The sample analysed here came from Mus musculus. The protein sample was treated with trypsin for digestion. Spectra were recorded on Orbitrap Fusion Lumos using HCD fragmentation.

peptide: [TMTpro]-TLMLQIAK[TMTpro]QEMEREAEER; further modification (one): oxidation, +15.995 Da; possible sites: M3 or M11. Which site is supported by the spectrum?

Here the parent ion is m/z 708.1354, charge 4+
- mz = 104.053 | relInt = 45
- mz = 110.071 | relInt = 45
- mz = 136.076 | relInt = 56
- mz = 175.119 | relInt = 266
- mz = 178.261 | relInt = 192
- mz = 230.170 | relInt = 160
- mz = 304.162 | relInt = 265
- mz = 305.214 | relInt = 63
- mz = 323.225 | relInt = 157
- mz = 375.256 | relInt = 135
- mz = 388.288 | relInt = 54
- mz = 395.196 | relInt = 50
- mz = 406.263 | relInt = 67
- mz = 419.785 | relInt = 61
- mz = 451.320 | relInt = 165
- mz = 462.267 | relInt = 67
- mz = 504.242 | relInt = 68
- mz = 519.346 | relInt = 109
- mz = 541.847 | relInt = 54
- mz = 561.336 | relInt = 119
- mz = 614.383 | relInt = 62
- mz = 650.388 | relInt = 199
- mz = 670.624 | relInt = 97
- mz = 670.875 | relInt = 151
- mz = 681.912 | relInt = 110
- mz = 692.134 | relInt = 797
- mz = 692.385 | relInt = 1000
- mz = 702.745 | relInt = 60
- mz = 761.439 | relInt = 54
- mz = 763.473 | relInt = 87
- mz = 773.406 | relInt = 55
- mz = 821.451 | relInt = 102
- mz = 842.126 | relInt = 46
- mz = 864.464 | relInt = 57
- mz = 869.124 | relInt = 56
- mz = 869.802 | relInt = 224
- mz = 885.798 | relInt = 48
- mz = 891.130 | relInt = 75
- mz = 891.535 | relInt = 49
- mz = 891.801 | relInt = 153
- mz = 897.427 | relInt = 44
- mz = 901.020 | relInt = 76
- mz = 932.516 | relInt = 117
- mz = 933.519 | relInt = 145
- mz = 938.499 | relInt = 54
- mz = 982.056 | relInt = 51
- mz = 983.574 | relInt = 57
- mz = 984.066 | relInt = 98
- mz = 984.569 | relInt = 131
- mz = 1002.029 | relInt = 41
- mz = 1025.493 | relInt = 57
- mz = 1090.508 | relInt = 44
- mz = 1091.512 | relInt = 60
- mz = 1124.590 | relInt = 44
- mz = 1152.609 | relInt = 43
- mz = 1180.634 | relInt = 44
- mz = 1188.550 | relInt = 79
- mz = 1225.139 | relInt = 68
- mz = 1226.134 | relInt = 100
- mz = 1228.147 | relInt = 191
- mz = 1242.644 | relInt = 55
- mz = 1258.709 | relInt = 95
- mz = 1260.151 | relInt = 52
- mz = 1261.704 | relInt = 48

b3 at 650.388, b4 at 763.473 and b5 at 891.535 will fit M11 but will not fit M3. The location is M11: [TMTpro]-TLMLQIAK[TMTpro]QEM[Oxidation]EREAEER.

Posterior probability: 99%
What each peak is: {"104.053": "imm(M)", "175.119": "y1", "304.162": "y2", "305.214": "intact tag", "395.196": "y6 2+", "406.263": "b1", "504.242": "y4", "519.346": "b2", "650.388": "b3", "692.134": "prec-CH4SO 4+", "692.385": "prec-CH4SO 4+ iso1", "763.473": "b4", "885.798": "b17 3+", "891.535": "b5"}